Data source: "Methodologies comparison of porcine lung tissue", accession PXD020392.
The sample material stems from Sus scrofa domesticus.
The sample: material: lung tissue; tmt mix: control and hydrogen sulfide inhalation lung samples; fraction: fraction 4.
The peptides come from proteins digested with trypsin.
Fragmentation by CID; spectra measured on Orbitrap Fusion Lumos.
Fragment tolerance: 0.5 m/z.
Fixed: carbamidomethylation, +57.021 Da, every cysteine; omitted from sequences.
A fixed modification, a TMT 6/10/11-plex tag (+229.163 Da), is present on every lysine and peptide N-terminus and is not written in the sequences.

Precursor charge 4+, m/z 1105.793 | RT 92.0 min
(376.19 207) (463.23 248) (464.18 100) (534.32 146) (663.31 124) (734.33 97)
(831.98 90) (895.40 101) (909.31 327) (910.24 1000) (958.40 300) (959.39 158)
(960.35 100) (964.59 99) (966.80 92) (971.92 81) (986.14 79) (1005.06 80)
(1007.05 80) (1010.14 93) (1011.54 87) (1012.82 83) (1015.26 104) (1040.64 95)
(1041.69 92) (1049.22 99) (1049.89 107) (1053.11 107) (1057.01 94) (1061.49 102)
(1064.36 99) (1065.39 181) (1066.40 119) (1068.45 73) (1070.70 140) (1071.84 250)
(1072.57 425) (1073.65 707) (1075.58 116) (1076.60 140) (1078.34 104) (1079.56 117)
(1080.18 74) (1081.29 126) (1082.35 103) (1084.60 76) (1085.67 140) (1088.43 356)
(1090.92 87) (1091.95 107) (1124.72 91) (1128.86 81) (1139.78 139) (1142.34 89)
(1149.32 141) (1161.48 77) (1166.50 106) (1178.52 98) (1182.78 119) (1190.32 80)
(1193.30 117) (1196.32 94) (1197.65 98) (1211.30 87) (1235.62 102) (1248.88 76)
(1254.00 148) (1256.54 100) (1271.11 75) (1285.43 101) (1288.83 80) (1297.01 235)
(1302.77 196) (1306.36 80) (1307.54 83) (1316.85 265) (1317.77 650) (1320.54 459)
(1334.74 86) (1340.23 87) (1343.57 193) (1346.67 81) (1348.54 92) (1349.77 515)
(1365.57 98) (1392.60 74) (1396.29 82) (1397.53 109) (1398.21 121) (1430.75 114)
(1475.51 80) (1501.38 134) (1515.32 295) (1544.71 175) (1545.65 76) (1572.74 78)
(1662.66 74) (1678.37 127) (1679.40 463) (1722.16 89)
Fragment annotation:
* 376.19 = y1
* 463.23 = y2
* 464.18 = y2+i
* 534.32 = y3
* 663.31 = y4
* 734.33 = y5
* 909.31 = b13²⁺
* 958.40 = b7
* 959.39 = b7+i
* 1065.39 = y8
* 1066.40 = y8+i
* 1090.92 = y18²⁺
* 1139.78 = y19²⁺
* 1166.50 = b9-H2O
* 1178.52 = b18²⁺
* 1254.00 = y21²⁺
* 1307.54 = b20-H2O²⁺
* 1316.85 = b20²⁺
* 1349.77 = y33³⁺
* 1365.57 = b21²⁺
* 1392.60 = y11
* 1544.71 = y13-H2O
* 1545.65 = y13-H2O+i
* 1572.74 = b25²⁺
* 1678.37 = b27²⁺
Ranked matches:
#1 SGDILGWPEYQWRPPMPDNYPEGIDLVSDEAEASK | 99%
Modified residues: only the fixed ones; Elemental formula: C193[13C]8H297N45[15N]2O63S; Explained intensity: 26%; Backbone bonds with an ion: 17 of 34; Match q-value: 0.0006; Observed mass: 4419.143 Da; Residues the ladder does not order: S1-G2, D3-W7, P8-R13, P15-M16, N19-Y20, E22-I24, L26-V27, S28-E30